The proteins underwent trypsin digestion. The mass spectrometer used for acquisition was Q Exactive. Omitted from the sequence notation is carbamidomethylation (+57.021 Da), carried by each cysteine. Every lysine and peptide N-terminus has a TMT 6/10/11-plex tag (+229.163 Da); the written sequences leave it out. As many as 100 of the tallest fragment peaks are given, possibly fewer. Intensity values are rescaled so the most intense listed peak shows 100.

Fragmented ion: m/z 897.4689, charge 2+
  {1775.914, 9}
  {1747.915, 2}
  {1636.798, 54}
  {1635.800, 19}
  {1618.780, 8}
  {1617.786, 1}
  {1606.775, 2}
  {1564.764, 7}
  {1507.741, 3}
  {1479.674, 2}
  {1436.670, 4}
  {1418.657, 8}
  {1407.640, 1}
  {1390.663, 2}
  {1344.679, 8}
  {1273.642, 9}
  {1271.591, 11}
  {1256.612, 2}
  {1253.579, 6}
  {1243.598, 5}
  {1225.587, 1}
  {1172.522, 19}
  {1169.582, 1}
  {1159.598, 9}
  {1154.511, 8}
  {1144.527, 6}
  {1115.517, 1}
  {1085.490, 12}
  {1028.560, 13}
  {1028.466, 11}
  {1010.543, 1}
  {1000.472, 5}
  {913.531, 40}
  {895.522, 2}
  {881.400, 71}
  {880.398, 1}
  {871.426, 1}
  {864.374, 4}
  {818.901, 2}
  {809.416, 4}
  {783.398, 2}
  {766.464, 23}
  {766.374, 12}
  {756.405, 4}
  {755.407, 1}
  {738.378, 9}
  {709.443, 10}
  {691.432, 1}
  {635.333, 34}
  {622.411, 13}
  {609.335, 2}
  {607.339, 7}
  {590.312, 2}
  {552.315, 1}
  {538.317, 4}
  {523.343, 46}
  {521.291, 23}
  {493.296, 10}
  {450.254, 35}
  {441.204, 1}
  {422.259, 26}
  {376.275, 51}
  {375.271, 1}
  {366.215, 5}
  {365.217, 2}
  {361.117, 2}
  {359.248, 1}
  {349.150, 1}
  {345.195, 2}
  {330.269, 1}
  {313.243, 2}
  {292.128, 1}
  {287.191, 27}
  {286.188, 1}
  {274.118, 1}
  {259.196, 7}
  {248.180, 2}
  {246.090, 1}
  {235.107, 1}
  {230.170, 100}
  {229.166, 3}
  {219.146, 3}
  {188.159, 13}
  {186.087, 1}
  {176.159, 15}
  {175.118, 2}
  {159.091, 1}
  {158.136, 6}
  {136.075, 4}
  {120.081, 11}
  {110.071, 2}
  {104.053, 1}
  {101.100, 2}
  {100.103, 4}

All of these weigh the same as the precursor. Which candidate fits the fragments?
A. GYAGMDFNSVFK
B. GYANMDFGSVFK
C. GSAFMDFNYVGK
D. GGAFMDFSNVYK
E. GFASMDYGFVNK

GYANMDFGSVFK (B).

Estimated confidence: high
Annotated peaks: y1 376.275 | y2 523.343 | y3 622.411 | y4 709.443 | y5 766.464 | y6 913.531 | y7 1028.560 | y8 1159.598 | y9 1273.642 | y10 1344.679 | y11 1507.741 | b1 287.191 | b2 450.254 | b3 521.291 | b4 635.333 | b5 766.374 | b6 881.400 | b7 1028.466 | b8 1085.490 | b9 1172.522 | b10 1271.591 | b11 1418.657 | y1-NH3 359.248 | y4-H2O 691.432 | y6-H2O 895.522 | y7-H2O 1010.543 | y9-NH3 1256.612 | b6-NH3 864.374 | b9-H2O 1154.511 | b10-H2O 1253.579 | a1 259.196 | a2 422.259 | a3 493.296 | a4 607.339 | a5 738.378 | a7 1000.472 | a9 1144.527 | a10 1243.598 | a11 1390.663 | internal AN 186.087 | internal YA 235.107 | internal NM 246.090 | internal FGS-H2O 274.118 | internal FGS 292.128 | internal YAN 349.150 | internal NMD 361.117 | imm. M 104.053 | imm. F 120.081 | imm. Y 136.075 | cleaved tag 230.170